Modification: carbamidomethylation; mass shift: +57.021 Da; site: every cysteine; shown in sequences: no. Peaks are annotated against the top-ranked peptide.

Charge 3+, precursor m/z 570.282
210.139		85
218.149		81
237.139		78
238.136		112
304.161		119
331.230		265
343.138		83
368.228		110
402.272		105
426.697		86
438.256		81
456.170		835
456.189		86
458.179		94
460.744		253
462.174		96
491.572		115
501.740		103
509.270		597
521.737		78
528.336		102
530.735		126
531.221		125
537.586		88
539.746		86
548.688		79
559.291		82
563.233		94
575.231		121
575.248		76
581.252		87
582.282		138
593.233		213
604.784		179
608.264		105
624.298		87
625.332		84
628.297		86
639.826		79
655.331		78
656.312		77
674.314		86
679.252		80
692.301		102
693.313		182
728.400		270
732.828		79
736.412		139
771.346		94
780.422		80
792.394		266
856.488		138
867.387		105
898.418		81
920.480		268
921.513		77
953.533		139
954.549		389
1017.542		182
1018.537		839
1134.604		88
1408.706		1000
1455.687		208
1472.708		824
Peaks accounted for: {"218.149": "y2", "331.230": "y3", "402.272": "y4", "792.394": "y8", "920.480": "y9", "460.744": "y9(2+)", "1017.542": "y10", "509.270": "y10(2+)", "1472.708": "y14", "491.572": "y14(3+)", "237.139": "b2", "692.301": "b6", "856.488": "y9-64", "1408.706": "y14-64", "1455.687": "y14-17", "771.346": "b7-18", "456.170": "int PEND"}
Sequences that fit:
1. VHPENDPKGEGM[Oxidation]AIAK (fairly high, 85%)
Monoisotopic mass: 1707.8250 Da; Bonds covered: 7 of 15; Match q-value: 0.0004; Organism: Escherichia coli; Measured neutral mass: 1707.824 Da

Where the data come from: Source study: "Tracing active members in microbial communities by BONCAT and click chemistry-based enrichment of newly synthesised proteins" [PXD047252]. The study's record names Saccharomyces cerevisiae and Escherichia coli str. K-12 substr. W3110. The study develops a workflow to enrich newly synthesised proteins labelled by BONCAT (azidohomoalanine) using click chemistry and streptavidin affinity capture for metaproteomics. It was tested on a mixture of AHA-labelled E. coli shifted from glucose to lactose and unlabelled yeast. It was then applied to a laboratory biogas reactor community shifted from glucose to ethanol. The sample: extract: newly synthesised protein eluate (amino acid-blocked streptavidin beads). Digested with trypsin. Acquired on Bruker Daltonics timsTOF series.